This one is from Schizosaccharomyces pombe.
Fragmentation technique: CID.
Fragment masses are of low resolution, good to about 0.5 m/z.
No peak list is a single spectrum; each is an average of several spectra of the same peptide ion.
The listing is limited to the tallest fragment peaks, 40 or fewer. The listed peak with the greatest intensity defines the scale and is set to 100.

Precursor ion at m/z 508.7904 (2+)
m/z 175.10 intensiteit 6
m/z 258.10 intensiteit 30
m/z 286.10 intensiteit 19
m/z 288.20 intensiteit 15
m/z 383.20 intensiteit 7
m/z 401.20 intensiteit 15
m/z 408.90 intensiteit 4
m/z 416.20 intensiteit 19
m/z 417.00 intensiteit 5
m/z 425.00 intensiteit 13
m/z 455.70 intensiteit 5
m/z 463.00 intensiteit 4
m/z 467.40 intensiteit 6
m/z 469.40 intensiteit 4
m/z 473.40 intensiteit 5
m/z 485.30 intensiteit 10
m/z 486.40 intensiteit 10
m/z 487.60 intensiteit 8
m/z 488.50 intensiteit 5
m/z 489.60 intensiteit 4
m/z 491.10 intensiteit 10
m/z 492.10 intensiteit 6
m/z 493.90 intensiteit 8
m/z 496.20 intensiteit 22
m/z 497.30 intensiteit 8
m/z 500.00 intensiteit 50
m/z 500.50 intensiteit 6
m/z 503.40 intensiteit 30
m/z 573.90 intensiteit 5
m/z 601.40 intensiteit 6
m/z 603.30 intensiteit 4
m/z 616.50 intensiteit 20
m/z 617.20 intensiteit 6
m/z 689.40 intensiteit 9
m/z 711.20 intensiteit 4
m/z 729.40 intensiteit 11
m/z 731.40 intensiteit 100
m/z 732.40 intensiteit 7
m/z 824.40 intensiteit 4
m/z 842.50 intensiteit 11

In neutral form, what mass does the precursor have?
The m/z less the proton mass (1.00728), all multiplied by 2, is 1015.566 Da.

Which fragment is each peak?
y1 +R (175.10); y2 +L (288.20); y3 +Q (416.20); y4 +S (503.40); y5 +I (616.50); y6 +D (731.40); b3 +SVV (286.10); b4 +D (401.20); b6 +IS (601.40); b7 +Q (729.40); b8 +L (842.50); y4-18 (485.30); b4-18 (383.20); b5-18 (496.20); b8-18 (824.40); a3 (258.10); precursor-18^2+ (500.00); y6 13C (732.40)

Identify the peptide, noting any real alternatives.
1) SVVDISQLR - 98%

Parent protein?
Probable E3 ubiquitin protein ligase C167.07c (SPAC167.07c, Q1K9C4), residues 554 to 562.

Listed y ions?
y1, y2, y3, y4, y5 and y6.